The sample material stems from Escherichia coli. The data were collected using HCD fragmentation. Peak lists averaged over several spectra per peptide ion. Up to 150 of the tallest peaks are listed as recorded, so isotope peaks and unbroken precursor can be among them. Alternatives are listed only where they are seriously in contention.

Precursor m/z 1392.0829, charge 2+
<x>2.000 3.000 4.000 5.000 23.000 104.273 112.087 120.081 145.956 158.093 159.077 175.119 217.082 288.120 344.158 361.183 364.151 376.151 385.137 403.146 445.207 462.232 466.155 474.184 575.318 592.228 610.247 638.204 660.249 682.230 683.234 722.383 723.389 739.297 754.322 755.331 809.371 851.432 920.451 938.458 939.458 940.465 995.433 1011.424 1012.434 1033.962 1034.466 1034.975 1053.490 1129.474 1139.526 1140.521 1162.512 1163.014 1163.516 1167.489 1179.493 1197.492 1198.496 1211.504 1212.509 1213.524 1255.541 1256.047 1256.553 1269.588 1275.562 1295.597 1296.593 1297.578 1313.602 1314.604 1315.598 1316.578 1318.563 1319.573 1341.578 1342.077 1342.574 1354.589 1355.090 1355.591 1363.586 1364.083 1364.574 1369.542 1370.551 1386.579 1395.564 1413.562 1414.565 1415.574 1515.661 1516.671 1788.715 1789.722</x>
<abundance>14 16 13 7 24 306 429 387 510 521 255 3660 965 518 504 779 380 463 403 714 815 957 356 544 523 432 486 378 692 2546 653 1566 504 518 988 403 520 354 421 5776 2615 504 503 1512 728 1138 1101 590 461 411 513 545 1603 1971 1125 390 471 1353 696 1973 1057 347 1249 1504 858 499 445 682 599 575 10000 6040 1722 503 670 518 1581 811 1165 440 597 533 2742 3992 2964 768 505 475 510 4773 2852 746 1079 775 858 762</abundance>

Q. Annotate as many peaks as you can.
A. 175.119 (y1), 361.183 (y3), 462.232 (y4), 575.318 (y5), 722.383 (y6), 851.432 (y7), 938.458 (y8), 1053.490 (y9), 1341.578 (y24++), 217.082 (b2), 288.120 (b3), 403.146 (b4), 474.184 (b5), 660.249 (b7), 158.093 (y1-NH3), 344.158 (y3-NH3), 445.207 (y4-NH3), 920.451 (y8-H2O), 385.137 (b4-H2O), 364.151 (internal SEF), 112.087 (immonium R-NH3), 120.081 (immonium F), 723.389 (y6 isotope), 939.458 (y8 isotope), 940.465 (y8 2nd isotope), 1342.077 (y24++ isotope), 1342.574 (y24++ 2nd isotope)

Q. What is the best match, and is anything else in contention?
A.
1. TDADAADLITSDC[+57.0215]DP[+31.9898]HDSEFITGER, probability 99%

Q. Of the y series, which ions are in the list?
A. y1, y3, y4, y5, y6, y7, y8, y9 and y24.

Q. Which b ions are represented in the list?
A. b2, b3, b4, b5 and b7.

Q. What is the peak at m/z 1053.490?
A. Assignment for m/z 1053.490: y9, i.e. the last 9 residues (DSEFITGER), charge 1+.